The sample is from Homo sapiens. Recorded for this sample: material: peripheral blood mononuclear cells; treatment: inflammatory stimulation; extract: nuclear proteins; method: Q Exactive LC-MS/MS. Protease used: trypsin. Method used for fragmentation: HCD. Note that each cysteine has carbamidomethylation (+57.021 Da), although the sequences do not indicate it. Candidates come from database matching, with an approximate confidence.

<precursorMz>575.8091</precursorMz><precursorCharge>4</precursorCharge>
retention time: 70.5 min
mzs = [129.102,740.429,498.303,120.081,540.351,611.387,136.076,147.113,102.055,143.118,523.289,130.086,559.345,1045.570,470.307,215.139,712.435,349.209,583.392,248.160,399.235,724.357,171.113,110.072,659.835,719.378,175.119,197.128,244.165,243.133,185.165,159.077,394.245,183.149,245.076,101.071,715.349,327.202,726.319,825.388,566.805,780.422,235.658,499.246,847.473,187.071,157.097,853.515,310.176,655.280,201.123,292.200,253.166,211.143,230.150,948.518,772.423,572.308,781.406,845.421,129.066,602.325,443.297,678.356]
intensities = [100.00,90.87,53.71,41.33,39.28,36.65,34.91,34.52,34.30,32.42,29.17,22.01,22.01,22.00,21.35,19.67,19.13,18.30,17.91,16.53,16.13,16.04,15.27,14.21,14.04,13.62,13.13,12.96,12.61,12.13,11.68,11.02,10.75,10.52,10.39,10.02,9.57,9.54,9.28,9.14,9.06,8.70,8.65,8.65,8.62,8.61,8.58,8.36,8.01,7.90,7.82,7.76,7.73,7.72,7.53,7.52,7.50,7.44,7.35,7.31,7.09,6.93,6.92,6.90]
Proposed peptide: LREVIEIEDASPTKCPITTK
Assignment confidence: firm
Alternatives: n/a
Chemical formula: C99H170N26O34S
Monoisotopic mass: 2299.2093 Da
Bond coverage: 16 of 19
Protein match: Transcriptional regulator ATRX (ATRX, P46100)
Position in protein: 1517-1536
Observed mass: 2299.207 Da
Order taken from the database: L1-E3, P16-I17
Peak labels:
mz,ion
102.055,immonium E
129.102,y1-H2O
130.086,y1-NH3
147.113,y1
159.077,int. AS
183.149,int. PI-CO
187.071,int. DA
197.128,int. IT-H2O
211.143,int. PI
215.139,int. IT
230.150,y2-H2O
243.133,int. IE
245.076,int. ED
248.160,y2
253.166,b2-NH3
327.202,int. PTK
349.209,y3
399.235,b3
470.307,a4
498.303,b4
523.289,y9++
559.345,y5
566.805,y10++
583.392,a5
602.325,y11++
611.387,b5
659.835,y12++
712.435,a6
715.349,y13-H2O++
719.378,y6
724.357,y13++
740.429,b6
845.421,y15++
847.473,y7
853.515,b7
948.518,y8
1045.570,y9